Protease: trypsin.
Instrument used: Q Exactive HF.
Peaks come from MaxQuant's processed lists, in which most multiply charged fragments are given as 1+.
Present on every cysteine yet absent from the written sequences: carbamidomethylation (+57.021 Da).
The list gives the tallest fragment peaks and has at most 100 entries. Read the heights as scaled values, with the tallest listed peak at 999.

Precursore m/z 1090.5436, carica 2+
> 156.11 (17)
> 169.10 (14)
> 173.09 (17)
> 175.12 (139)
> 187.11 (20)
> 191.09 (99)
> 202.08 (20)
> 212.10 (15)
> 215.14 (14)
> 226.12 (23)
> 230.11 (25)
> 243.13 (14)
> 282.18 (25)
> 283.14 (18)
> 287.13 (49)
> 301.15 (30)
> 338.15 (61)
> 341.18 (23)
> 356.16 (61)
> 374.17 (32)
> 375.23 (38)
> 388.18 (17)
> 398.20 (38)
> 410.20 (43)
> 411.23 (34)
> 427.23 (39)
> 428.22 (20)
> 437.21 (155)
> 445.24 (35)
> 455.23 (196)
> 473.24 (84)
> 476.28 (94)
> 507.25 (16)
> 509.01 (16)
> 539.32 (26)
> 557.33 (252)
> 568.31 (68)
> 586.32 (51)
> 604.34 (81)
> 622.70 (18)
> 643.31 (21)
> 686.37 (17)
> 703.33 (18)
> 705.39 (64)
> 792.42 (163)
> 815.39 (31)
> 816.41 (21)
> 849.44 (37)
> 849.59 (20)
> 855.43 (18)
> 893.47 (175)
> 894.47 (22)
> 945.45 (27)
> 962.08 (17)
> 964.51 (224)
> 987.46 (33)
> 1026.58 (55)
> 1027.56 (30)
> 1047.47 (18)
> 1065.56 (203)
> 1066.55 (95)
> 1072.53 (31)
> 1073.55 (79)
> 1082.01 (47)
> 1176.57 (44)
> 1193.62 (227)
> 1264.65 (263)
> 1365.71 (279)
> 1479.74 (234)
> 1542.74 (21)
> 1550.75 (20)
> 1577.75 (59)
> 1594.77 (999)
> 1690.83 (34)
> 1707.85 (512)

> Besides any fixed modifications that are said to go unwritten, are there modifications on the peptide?
Yes, list deamidation on N8.

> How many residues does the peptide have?
23 amino acid residues.

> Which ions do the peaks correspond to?
y1 (175.12); y3 (375.23); y4 (476.28); y6 (604.34); y7 (705.39); y8 (792.42); y9 (893.47); y10 (964.51); y11 (1065.56); y12 (1193.62); y13 (1264.65); y14 (1365.71); y15 (1479.74); y16 (1594.77); y17 (1707.85); b2 (173.09); b3 (230.11); b4 (287.13); b5 (374.17); b6 (473.24); b7 (586.32); b9 (815.39); y16-NH3 (1577.75); y17-NH3 (1690.83); b3-H2O (212.10); b5-H2O (356.16); b6-H2O (455.23); b7-H2O (568.31); a6 (445.24); SV-H2O internal (169.10); SV internal (187.11); GGS internal (202.08); TAQ-H2O internal (283.14); TAQ internal (301.15)

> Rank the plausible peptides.
TAGGSVLN[+0.9840]NTAQTATSTGATTVR (0.90); else TAGGSVLNN[+0.9840]TAQTATSTGATTVR (0.05)
Too few site-determining ions to place the modification firmly.

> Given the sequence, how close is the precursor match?
The m/z should be 1090.5431 in theory, so the error is +0.4 ppm.